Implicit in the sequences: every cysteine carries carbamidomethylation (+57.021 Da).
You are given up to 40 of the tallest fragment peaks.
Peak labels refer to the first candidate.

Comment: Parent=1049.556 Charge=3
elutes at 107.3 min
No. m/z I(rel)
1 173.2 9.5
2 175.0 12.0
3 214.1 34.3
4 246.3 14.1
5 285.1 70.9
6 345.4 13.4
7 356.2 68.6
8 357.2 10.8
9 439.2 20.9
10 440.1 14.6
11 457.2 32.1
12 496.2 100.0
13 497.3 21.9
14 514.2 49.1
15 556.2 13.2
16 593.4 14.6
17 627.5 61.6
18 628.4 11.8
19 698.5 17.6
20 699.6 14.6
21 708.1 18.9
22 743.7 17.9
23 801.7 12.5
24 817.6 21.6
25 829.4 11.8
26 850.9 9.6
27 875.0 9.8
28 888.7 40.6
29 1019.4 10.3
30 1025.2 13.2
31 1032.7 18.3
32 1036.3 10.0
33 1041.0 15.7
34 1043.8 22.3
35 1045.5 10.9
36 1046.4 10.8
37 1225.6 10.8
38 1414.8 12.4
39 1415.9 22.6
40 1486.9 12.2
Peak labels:
mz,ion
175.0,y1
246.3,y2
345.4,y3
173.2,y3^2
817.6,y8
888.7,y9
1414.8,y14
708.1,y14^2
743.7,y15^2
1225.6,y23^2
214.1,b2
285.1,b3
356.2,b4
457.2,b5
514.2,b6
627.5,b7
698.5,b8
1486.9,b30^2
439.2,b5-18
496.2,b6-18
1043.8,precursor-18^3
357.2,b4 isotope
497.3,b6-18 isotope
628.4,b7 isotope
Best candidate: (+43.01)-VAAATGLAPENVTFIYAPTQSLAGSTQVVAR
Confidence: low, 40%
Close rivals: another sequence or form (low, 60%)
Precursor neutral mass: 3145.646 Da

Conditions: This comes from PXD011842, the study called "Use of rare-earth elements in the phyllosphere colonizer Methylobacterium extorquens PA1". The analysed material came from Methylorubrum extorquens PA1. Conditions of this sample: strain: PA1; material: bacterial cells. Protease for the digest: trypsin. Fragmentation by HCD; spectra measured on Orbitrap Fusion. Low-resolution MS/MS; allow 0.5 m/z on fragment masses.